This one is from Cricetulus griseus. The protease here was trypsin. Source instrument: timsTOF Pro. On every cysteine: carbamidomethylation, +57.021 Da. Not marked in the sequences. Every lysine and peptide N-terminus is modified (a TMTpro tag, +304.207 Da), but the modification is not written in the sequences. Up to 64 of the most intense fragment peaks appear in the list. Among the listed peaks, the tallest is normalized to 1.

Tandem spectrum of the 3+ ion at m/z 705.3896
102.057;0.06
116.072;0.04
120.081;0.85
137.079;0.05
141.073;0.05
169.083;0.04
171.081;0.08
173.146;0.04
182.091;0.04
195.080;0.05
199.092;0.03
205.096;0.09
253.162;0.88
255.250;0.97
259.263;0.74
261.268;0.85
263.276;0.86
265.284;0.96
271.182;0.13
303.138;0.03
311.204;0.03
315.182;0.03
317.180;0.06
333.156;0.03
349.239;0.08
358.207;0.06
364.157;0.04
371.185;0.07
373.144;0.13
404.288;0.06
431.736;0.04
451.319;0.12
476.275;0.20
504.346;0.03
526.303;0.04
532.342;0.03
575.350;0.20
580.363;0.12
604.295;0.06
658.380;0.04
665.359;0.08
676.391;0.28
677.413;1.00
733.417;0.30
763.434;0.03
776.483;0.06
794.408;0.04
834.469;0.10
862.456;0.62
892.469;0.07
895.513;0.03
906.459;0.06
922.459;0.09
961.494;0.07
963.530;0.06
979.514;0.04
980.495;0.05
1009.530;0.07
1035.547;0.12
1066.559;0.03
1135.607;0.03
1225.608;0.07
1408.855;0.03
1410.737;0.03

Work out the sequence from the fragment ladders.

Precursor at m/z 705.3896 and 3+, hence neutral mass 2113.147 Da.

Take water plus a proton (19.018) as the start and read the y series from the C-terminus:
y1 451.319: +432.301 = K(+304.21)
y2 580.363: +129.044 = E
y3 677.413: +97.050 = P
y4 776.483: +99.070 = V
Gap from the last y ion to MH+: 1337.67 = a stretch of undetermined residues

b ions: N-terminus first, starting mass one proton (1.007):
b2 476.275: +475.268 = perhaps G + N, after taking off the terminal +304.21 (order unknown)
b3 575.350: +99.075 = V
b4 676.391: +101.041 = T
b5 733.417: +57.026 = G
b6 862.456: +129.039 = E
b7 1009.530: +147.074 = F
b9 1225.608: +216.078 = perhaps D + T, or E + S (order unknown)

b 1225.608 plus y 776.483 differs from the neutral mass plus two protons by 113.07 = L/I

These singly charged ions give only part of the sequence: [gap 475.268]VTGEF[gap 216.078]LVPEK. I and L are not distinguished.

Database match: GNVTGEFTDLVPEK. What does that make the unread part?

475.268: (tmtpro)-GN, 475.272 by calculation
216.078: TD, 216.075 by calculation
Total: 2113.155 Da calculated, 2113.147 Da from the precursor.

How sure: almost certain, 99%
Matched peaks: y1 = 451.319, y2 = 580.363, y3 = 677.413, y4 = 776.483, b2 = 476.275, b3 = 575.350, b4 = 676.391, b5 = 733.417, b6 = 862.456, b7 = 1009.530, b9 = 1225.608, b4-H2O = 658.380, a6 = 834.469, immonium F = 120.081